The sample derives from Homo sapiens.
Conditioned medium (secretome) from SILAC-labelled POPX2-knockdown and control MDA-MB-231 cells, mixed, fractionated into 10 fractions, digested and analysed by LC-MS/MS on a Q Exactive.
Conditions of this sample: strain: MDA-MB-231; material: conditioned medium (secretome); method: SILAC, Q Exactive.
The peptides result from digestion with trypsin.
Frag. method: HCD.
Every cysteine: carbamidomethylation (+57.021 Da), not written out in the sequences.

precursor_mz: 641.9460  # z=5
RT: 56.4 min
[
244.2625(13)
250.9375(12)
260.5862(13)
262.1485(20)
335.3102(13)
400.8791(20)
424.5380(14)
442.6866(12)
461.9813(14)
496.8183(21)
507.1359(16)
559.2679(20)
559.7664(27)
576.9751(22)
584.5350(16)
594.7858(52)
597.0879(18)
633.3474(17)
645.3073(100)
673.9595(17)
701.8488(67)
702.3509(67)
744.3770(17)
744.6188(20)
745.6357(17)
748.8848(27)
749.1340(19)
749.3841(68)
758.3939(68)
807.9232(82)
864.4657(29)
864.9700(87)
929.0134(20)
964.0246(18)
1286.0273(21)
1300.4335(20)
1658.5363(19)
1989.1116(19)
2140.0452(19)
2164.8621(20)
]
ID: IVSGKDYNVTANSKLVIITAGARQQEGESR with an M+1 precursor (0.90)
Chemical formula: C136H230N42O47
Monoisotopic mass: 3203.6899 Da
Explained intensity: 58%
Bonds covered: 8 of 29
Annotated peaks:
[
244.2625(13) none
250.9375(12) none
260.5862(13) none
262.1485(20) y2
335.3102(13) none
400.8791(20) none
424.5380(14) none
442.6866(12) none
461.9813(14) none
496.8183(21) none
507.1359(16) none
559.2679(20) y10++
559.7664(27) y10++ isotope
576.9751(22) none
584.5350(16) none
594.7858(52) y11++
597.0879(18) none
633.3474(17) none
645.3073(100) y12++
673.9595(17) none
701.8488(67) y13++
702.3509(67) y13++ isotope
744.3770(17) none
744.6188(20) none
745.6357(17) none
748.8848(27) none
749.1340(19) none
749.3841(68) y14-H2O++
758.3939(68) y14++
807.9232(82) y15++
864.4657(29) y16++
864.9700(87) y16++ isotope
929.0134(20) none
964.0246(18) none
1286.0273(21) none
1300.4335(20) none
1658.5363(19) none
1989.1116(19) none
2140.0452(19) none
2164.8621(20) none
]